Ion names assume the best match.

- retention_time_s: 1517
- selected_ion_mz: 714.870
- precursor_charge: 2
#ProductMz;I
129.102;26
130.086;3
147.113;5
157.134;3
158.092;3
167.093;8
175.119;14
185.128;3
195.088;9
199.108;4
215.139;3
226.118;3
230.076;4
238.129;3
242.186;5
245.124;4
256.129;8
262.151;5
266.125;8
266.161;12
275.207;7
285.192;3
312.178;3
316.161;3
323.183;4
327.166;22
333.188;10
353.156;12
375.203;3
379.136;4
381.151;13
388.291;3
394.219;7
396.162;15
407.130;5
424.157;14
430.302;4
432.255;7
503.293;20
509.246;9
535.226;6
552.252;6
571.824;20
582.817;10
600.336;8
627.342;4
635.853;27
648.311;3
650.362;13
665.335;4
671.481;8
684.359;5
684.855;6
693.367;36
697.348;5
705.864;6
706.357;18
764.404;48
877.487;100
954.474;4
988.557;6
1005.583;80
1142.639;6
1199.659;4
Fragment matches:
* 158.092 = y1-NH3+
* 167.093 = int. GH-CO
* 175.119 = y1+
* 195.088 = int. GH
* 230.076 = b2+
* 242.186 = int. KL
* 245.124 = y2-NH3+
* 262.151 = y2+
* 266.125 = int. AGH
* 266.161 = int. HK
* 316.161 = y3-NH3+
* 323.183 = int. GHK
* 333.188 = y3+
* 375.203 = int. LNF
* 394.219 = int. AGHK
* 396.162 = a4+
* 424.157 = b4+
* 432.255 = y4+
* 503.293 = y5+
* 535.226 = b5-NH3+
* 552.252 = b5+
* 571.824 = y10++
* 600.336 = y11++
* 627.342 = y12-NH3++
* 635.853 = y12++
* 648.311 = b6-NH3+
* 650.362 = y6+
* 665.335 = b6+
* 705.864 = precursor-H2O++
* 706.357 = precursor-NH3++
* 764.404 = y7+
* 877.487 = y8+
* 988.557 = y9-NH3+
* 1005.583 = y9+
* 1142.639 = y10+
* 1199.659 = y11+
Assignment: (carb)-DAGHKLNFAVASR
Confidence in the match: 99%
Modifications: carbamylation on the N-terminus; Elemental formula: C61H97N21O19; Explained intensity: 70%; Backbone bonds with an ion: 12 of 12; Source protein: Protein disulfide-isomerase A3 (PDIA3, P30101); Residues: 292-304; Precursor neutral mass: 1427.725 Da

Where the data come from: Taxonomy: Homo sapiens. The sample: clinical group: histologically normal; time: adult; material: natural killer cells; extract: basic reversed-phase peptide fractionation; method: basic reversed-phase fractionation, LTQ Orbitrap Elite; fraction: 10. MS2 fragmentation method: HCD.